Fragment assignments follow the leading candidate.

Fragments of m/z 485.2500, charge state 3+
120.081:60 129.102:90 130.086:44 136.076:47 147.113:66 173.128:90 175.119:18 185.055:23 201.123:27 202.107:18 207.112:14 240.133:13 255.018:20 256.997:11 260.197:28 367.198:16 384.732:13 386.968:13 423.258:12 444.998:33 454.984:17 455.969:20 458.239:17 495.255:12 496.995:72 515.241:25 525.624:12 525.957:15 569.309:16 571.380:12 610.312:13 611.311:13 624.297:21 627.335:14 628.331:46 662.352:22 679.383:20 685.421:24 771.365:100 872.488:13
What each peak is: 147.113 y1 +K, 260.197 y2 +L, 423.258 y3 +Y, 679.383 y5 +QQ, 515.241 b4, 628.331 b5 +L, 129.102 y1-18, 130.086 y1-17, 662.352 y5-17, 240.133 b2-17, 120.081 b2-18^2+, 610.312 b5-18, 611.311 b5-17, 136.076 Imm-Y
Proposed sequence: KQEELM[+15.9949]QQYLK
How sure: 0.99
Formula: C63H104N16O21S
Intensity explained: 43%
Cleavages seen: 6 of 10

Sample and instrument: The material is from Homo sapiens. The digestion used trypsin. Fragmentation used: HCD.